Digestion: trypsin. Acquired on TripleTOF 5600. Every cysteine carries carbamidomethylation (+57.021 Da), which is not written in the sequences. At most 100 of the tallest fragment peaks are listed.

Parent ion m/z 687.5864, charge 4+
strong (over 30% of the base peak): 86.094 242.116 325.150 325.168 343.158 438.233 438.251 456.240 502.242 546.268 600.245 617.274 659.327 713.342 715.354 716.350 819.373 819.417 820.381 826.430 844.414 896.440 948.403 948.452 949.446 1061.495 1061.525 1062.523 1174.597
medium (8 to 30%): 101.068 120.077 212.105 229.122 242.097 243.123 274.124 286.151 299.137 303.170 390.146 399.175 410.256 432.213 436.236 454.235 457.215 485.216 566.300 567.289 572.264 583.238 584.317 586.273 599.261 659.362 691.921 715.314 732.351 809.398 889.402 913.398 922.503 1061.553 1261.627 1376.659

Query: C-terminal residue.
R, that is, arginine.

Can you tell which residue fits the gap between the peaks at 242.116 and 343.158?
Gap 101.042: threonine (T), residue mass 101.048.

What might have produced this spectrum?
(+42.01)-AQTLQMEIPNFGNSILECLNEQR (99%)

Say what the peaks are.
* 303.17 = y_2 +QR
* 432.21 = y_3 +E
* 546.27 = y_4 +N
* 819.37 = y_6 +CL
* 948.40 = y_7 +E
* 1061.50 = y_8 +L
* 1174.60 = y_9 +I
* 1261.63 = y_10 +S
* 242.12 = b_2 +(+42.01)-AQ
* 343.16 = b_3 +T
* 456.24 = b_4 +L
* 715.35 = b_6 +QM
* 286.15 = y_2-NH3
* 325.15 = b_3-H2O
* 438.23 = b_4-H2O
* 566.30 = b_5-H2O
* 86.09 = imm(L/I)
* 120.08 = imm(F)

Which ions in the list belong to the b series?
b2, b3, b4 and b6.

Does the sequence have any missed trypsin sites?
The peptide contains none.

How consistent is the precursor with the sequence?
+4.0 ppm, based on a calculated m/z of 687.5836.